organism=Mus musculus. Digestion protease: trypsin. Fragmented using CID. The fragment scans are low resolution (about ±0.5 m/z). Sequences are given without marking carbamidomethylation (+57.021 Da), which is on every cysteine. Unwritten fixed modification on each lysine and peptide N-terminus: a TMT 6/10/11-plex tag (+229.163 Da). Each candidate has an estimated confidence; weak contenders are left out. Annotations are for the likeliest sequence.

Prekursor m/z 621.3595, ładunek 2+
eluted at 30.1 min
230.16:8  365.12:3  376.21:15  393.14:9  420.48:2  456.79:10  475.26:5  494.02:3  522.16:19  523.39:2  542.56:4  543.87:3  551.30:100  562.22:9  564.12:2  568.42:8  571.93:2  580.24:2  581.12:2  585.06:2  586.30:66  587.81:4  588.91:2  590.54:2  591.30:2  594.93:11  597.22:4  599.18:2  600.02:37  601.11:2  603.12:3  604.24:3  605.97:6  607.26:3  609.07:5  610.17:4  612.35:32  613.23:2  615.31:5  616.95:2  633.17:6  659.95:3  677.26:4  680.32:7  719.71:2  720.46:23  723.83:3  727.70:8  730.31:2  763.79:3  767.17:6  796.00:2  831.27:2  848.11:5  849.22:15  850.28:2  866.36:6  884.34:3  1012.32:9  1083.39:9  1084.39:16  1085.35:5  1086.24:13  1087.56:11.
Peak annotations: 376.21 y1 +K, 475.26 y2 +V, 562.22 y3 +S, 633.17 y4 +A, 720.46 y5 +S, 849.22 y6 +E, 393.14 b1 +Y, 522.16 b2 +E, 609.07 b3 +S, 680.32 b4 +A, 767.17 b5 +S, 866.36 b6 +V, 615.31 y4-H2O, 831.27 y6-H2O, 365.12 a1, 612.35 precursor-H2O(2+), 850.28 y6 iso1
Potential peptides:
#1 YESASVK | near certain, 99%
Mods: only the fixed ones | Calculated mass: 1240.7069 Da | Error: -2.0 ppm | Explained intensity: 30% | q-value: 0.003 | Protein: Membrane-associated phosphatidylinositol transfer protein 3 (Pitpnm3, Q3UHE1) | Location: 595-601 | Taxon: Mus musculus | Measured neutral mass: 1240.704 Da